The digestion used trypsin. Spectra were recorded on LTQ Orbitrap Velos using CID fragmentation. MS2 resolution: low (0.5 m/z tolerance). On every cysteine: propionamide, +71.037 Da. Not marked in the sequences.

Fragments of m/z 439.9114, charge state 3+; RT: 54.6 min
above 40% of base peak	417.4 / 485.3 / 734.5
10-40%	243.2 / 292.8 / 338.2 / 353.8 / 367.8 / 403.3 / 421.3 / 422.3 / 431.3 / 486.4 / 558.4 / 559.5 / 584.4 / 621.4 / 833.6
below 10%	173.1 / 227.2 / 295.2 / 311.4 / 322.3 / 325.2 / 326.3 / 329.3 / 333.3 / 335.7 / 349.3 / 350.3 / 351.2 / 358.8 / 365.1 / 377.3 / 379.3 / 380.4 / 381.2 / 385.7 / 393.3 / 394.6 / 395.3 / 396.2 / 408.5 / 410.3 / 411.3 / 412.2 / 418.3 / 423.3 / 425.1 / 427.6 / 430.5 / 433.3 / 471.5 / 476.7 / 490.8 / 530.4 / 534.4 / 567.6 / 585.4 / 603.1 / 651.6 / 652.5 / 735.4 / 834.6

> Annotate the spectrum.
243.2 -> y3++, 292.8 -> y4++, 329.3 -> b3, 338.2 -> y2, 349.3 -> y5++, 367.8 -> b6++, 417.4 -> b7++, 485.3 -> y3, 486.4 -> y3 13C, 490.8 -> b8++, 559.5 -> y8++, 584.4 -> y4, 585.4 -> y4 13C, 621.4 -> b5, 734.5 -> b6, 735.4 -> b6 13C, 833.6 -> b7, 834.6 -> b7 13C

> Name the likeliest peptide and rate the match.
  SLKEYLVFYR | 0.99

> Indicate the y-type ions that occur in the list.
y2, y3, y4, y5 and y8.